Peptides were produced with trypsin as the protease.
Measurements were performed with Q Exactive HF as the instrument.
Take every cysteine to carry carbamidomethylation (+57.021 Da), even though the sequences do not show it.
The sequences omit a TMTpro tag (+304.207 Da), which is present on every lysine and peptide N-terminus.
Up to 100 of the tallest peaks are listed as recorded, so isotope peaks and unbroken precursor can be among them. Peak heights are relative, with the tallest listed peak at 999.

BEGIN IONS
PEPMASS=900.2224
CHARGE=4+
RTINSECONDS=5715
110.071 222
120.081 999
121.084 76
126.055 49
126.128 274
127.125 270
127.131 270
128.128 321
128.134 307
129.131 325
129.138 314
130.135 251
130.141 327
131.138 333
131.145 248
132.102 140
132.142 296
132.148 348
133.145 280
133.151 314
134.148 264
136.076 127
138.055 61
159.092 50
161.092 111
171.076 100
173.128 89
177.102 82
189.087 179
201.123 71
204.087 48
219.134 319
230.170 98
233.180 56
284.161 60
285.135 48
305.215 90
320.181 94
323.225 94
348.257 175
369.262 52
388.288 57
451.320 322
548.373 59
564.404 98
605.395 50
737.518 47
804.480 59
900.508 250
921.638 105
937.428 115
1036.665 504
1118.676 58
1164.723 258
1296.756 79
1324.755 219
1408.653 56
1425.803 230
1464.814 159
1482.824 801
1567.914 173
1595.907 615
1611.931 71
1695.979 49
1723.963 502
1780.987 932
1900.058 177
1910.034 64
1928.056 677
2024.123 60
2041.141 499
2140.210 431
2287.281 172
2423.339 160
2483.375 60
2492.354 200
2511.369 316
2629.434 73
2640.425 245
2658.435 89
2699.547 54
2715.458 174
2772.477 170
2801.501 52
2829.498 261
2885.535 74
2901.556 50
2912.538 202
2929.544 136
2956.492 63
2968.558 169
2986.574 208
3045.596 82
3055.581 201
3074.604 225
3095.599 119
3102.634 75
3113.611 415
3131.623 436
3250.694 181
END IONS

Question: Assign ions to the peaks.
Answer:
y2	219.134
y3	320.181
b1	737.518
b1²⁺	369.262
b3	921.638
b4	1036.665
b5	1164.723
b6	1324.755
b7	1425.803
b8	1482.824
b9	1595.907
b10	1723.963
b11	1780.987
b12	1928.056
b13	2041.141
b14	2140.210
b15	2287.281
b17	2511.369
b18	2658.435
b19	2715.458
b20	2772.477
b21	2829.498
b24	3074.604
b25	3131.623
y2-H2O	201.123
b8-H2O	1464.814
b12-H2O	1910.034
b13-NH3	2024.123
b18-H2O	2640.425
b22-H2O	2912.538
b25-H2O	3113.611
a6	1296.756
a9	1567.914
a10	1695.979
a12	1900.058
a17	2483.375
a21	2801.501
internal-TS-CO	161.092
internal-TS-H2O	171.076
internal-TS	189.087
internal-FH	285.135
immonium H	110.071
immonium F	120.081
intact tag	305.215
tag reporter	126.128
tag reporter	127.125
tag reporter	127.131
tag reporter	128.128
tag reporter	128.134
tag reporter	129.131
tag reporter	129.138
tag reporter	130.135
tag reporter	130.141
tag reporter	131.138
tag reporter	131.145
tag reporter	132.142
tag reporter	132.148
tag reporter	133.145
tag reporter	133.151
tag reporter	134.148
immonium F M+1	121.084

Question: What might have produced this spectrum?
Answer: KLADQCTGLQGFLVFHSFGGGTGSGFTSL (very high, 99%)